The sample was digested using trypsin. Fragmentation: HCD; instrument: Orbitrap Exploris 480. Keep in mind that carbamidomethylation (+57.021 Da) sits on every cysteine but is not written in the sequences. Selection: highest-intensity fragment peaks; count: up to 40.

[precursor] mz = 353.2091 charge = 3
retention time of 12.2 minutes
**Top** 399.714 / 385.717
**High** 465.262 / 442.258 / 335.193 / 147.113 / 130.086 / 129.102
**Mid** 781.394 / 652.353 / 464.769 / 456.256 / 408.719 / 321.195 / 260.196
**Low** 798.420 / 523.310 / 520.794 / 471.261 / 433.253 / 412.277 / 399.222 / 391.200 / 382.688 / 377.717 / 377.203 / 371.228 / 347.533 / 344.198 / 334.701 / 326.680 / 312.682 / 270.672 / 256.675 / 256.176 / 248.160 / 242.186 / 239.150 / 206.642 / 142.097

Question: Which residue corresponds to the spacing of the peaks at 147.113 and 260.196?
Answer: Difference 113.083, in line with leucine or isoleucine (L/I) (residue mass 113.084).

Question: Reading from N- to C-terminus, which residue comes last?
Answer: K, lysine.

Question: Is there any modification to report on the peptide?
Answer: None.

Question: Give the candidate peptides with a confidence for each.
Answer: VRRQEELK
Conf.: almost certain

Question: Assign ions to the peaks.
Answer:
129.102	y1-H2O
130.086	y1-NH3
147.113	y1
206.642	b3²⁺
239.150	b2-NH3
242.186	y2-H2O
256.176	b2
260.196	y2
270.672	b4²⁺
326.680	b5-NH3²⁺
335.193	b5²⁺
347.533	prec-NH3³⁺
371.228	y3-H2O
391.200	b6-NH3²⁺
399.714	b6²⁺
412.277	b3
456.256	b7²⁺
471.261	y7-NH3²⁺
523.310	b4-NH3
652.353	b5-NH3
781.394	b6-NH3
798.420	b6

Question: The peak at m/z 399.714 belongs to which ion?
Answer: The m/z 399.714 peak is b6²⁺, meaning the first 6 residues (VRRQEE), charge 2+.

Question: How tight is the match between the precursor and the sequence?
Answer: Since the calculated m/z is 353.2086, the error works out to +1.4 ppm.

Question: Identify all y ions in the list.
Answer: y1 and y2.

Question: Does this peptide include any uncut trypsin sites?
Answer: It contains 2, located after R2 and R3.